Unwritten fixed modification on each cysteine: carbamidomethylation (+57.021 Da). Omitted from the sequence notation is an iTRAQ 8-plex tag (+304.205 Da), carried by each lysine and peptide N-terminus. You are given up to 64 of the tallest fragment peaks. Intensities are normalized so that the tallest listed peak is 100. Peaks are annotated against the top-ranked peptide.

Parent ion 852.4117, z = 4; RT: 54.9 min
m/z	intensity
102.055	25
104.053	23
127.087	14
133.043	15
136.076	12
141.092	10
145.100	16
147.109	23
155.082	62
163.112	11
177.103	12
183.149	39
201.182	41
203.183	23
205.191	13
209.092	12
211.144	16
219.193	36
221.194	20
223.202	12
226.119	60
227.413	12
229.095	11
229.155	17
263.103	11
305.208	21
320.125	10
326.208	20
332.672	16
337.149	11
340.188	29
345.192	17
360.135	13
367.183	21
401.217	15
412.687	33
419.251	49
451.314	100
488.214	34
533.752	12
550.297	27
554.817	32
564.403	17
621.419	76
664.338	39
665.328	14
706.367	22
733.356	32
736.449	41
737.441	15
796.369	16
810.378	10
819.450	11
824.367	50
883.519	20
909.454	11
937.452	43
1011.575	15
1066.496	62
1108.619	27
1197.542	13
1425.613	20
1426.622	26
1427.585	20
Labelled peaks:
102.055 → Imm-E
104.053 → Imm-M
127.087 → int. PG-CO
133.043 → Imm-C(cam)
155.082 → int. PG
183.149 → int. PL-CO
211.144 → int. PL
226.119 → int. PGA
229.095 → int. GGN
263.103 → int. FD
320.125 → int. FDG
340.188 → int. PLE
360.135 → int. MGGN
419.251 → b1
451.314 → y1
488.214 → int. PGAFD
550.297 → b2
554.817 → y8²⁺
564.403 → y2
621.419 → y3
664.338 → b3
736.449 → y4
796.369 → a4
824.367 → b4
883.519 → y5
909.454 → a5
937.452 → b5
1011.575 → y7
1066.496 → b6
1108.619 → y8
1197.542 → b7
1425.613 → b10
1426.622 → b10 13C
Call: NMNCIEMGGNPLENSGFEPGAFDGLK
Confidence: 99%
PTMs: only the fixed ones
Calculated mass: 3405.6253 Da
Error: -2.2 ppm
Intensity explained: 65%
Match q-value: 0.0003
From protein: Biglycan (BGN, A0A452DTM3)
Residues: 189-214
Taxon: Capra hircus

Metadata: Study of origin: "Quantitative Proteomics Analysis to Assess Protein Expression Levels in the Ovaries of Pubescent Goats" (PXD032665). Sample from Capra hircus. The sample: strain: Anhui white goat; material: ovary; itraq mix: prepubertal and pubertal ovaries. Digested with trypsin. Mass spectrometer: Q Exactive HF.